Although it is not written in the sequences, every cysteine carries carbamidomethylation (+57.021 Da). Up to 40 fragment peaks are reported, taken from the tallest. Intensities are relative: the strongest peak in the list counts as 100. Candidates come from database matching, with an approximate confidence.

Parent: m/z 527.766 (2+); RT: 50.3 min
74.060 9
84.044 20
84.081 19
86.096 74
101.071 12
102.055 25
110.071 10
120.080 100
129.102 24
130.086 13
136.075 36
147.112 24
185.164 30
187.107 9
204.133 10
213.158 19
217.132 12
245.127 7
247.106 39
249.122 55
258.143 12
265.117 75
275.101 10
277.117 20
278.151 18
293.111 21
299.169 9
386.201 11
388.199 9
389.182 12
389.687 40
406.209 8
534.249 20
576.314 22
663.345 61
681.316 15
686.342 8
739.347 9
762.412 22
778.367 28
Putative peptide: EYVSGLQMK - 99%
Chemical formula: C46H75N11O15S; Intensity explained: 56%; From protein: Periplakin (PPL, A0A671V0I1); Species: Sparus aurata; Precursor neutral mass: 1053.517 Da
Peak assignments: 84.044 = immonium E-H2O | 84.081 = immonium K-NH3 | 86.096 = immonium L/I | 101.071 = immonium Q | 102.055 = a(1) | 129.102 = y(1)-H2O | 130.086 = y(1)-NH3 | 136.075 = immonium Y | 147.112 = y(1) | 187.107 = int VS | 258.143 = int SGL | 265.117 = a(2) | 275.101 = b(2)-H2O | 278.151 = y(2) | 293.111 = b(2) | 299.169 = int GLQ | 386.201 = int SGLQ | 388.199 = y(3)-H2O | 389.182 = y(3)-NH3 | 406.209 = y(3) | 576.314 = y(5) | 663.345 = y(6) | 762.412 = y(7)

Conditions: Sample source (organism): Sparus aurata. Conditions of this sample: material: skin mucus; treatment: hypoxia. The proteins had been digested by trypsin. MS used: Q Exactive.